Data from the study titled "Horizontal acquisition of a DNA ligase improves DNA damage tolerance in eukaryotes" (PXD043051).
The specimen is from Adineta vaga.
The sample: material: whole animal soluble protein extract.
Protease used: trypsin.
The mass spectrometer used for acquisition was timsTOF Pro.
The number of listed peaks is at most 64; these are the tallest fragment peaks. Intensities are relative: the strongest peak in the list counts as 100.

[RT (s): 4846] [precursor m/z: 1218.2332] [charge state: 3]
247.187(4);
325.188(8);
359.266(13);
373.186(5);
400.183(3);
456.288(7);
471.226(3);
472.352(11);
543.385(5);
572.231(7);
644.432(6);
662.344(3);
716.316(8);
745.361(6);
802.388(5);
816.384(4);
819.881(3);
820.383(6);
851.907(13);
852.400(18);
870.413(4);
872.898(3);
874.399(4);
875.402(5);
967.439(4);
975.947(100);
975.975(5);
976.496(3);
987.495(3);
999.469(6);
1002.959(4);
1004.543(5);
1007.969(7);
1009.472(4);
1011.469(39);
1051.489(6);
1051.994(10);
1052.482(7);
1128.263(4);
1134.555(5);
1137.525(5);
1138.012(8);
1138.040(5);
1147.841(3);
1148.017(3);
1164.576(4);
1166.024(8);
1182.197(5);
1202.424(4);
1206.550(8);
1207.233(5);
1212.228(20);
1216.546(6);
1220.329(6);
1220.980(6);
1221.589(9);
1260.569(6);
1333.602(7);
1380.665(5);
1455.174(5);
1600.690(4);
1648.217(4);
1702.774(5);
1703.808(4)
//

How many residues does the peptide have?
33 residues in total.

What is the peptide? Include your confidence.
LSQIC[Carbamidomethyl]EELFTHC[Carbamidomethyl]LAPNTSGDGTGC[Carbamidomethyl]DNMTAIIVK
Estimated confidence: confident
Runners-up: none

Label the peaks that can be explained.
y3 = 359.266; PNTS internal = 400.183; y4 = 472.352; y5 = 543.385; PNTSGD internal = 572.231; y6 = 644.432; b13^2 = 816.384; y16^2 = 819.881; y16^2 13C = 820.383; b14^2 = 851.907; y17^2 = 870.413; y19-NH3^2 = 967.439; y19^2 = 975.947; b17-NH3^2 = 999.469; y20-NH3^2 = 1002.959; y9 = 1004.543; b17^2 = 1007.969; y20^2 = 1011.469; b18^2 = 1051.489; b18^2 13C = 1051.994; b20^2 = 1137.525; y22^2 = 1148.017; y10 = 1164.576; b21^2 = 1166.024; precursor-H2O^3 = 1212.228; b22^2 = 1216.546; b10 = 1221.589; b14 = 1702.774